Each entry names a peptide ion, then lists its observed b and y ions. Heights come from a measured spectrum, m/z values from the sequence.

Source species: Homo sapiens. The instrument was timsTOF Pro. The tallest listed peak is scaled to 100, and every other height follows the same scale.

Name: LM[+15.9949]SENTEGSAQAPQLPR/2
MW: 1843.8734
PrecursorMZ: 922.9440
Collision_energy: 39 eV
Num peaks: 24
261.127 25 b2
272.172 45 y2
348.159 24 b3
385.256 25 y3
477.201 28 b4
513.314 17 y4
591.244 14 b5
610.367 100 y5
681.404 19 y6
692.292 20 b6
809.463 22 y7
821.335 18 b7
878.356 33 b8
880.500 12 y8
965.388 10 b9
967.532 4 y9
1024.553 32 y10
1036.425 9 b10
1153.596 16 y11
1164.484 5 b11
1235.521 9 b12
1254.644 9 y12
1368.687 27 y13
1497.729 9 y14

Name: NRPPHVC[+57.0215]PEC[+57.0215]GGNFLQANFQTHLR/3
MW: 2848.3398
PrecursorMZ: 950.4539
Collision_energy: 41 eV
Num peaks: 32
288.203 44 y2
425.262 35 y3
493.762 57 y8^2+
526.310 43 y4
544.259 86 b9^2+
602.316 72 b5
614.333 100 y10^2+
624.274 87 b10^2+
654.368 18 y5
687.867 40 y11^2+
701.384 39 b6
738.317 44 b13^2+
744.889 43 y12^2+
801.437 67 y6
801.910 34 y14^2+
811.851 72 b14^2+
861.415 73 b7
868.393 46 b15^2+
915.480 66 y7
932.422 32 b16^2+
946.447 60 y16^2+
967.941 23 b17^2+
986.517 52 y8
994.973 54 y17^2+
1074.989 53 y18^2+
1087.510 8 b9
1114.575 47 y9
1124.523 58 y19^2+
1162.526 59 b20^2+
1227.659 26 y10
1290.105 44 y22^2+
1338.121 22 b23^2+

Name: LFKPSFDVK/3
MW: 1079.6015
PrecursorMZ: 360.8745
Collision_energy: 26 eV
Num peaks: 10
246.181 59 y2
261.160 36 b2
346.684 79 y6^2+
360.708 65 b6^2+
361.208 55 y3
410.732 45 y7^2+
508.277 32 y4
595.309 100 y5
692.361 95 y6
820.456 19 y7

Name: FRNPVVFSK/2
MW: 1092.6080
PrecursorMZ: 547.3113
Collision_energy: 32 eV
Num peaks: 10
234.145 100 y2
304.177 63 b2
381.213 98 y3
418.220 91 b3
614.341 91 b5
676.403 42 y6
713.409 86 b6
790.446 30 y7
860.478 41 b7
947.510 13 b8

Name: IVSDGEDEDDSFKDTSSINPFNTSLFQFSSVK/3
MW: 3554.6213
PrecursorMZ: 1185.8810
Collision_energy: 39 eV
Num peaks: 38
333.213 42 y3
415.219 100 b4
420.245 29 y4
567.314 9 y5
601.283 36 b6
695.372 18 y6
716.310 18 b7
751.388 43 y13^2+
808.409 46 y14^2+
842.441 27 y7
845.352 26 b8
864.951 44 y15^2+
914.374 52 b17^2+
951.983 57 y17^2+
955.525 35 y8
960.379 42 b9
970.916 19 b18^2+
1002.507 59 y18^2+
1027.937 58 b19^2+
1042.557 41 y9
1075.406 11 b10
1076.464 33 b20^2+
1124.068 34 y20^2+
1143.604 62 y10
1149.998 49 b21^2+
1197.602 27 y21^2+
1207.019 20 b22^2+
1241.118 44 y22^2+
1257.543 41 b23^2+
1257.647 35 y11
1298.632 8 y23^2+
1309.507 9 b12
1357.601 42 b25^2+
1404.716 26 y12
1437.602 8 b13
1478.180 20 y26^2+
1501.769 31 y13
1571.212 34 y28^2+

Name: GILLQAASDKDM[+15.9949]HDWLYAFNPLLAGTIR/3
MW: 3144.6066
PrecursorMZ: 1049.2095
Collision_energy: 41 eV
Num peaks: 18
284.197 100 b3
517.309 35 y5
596.377 53 b6
630.393 60 y6
667.414 87 b7
756.362 69 b14^2+
840.530 40 y8
849.401 77 b15^2+
905.943 22 b16^2+
954.573 13 y9
987.475 73 b17^2+
1022.993 62 b18^2+
1075.030 67 y18^2+
1096.528 58 b19^2+
1153.549 59 b20^2+
1202.076 53 b21^2+
1258.618 45 b22^2+
1335.742 42 y12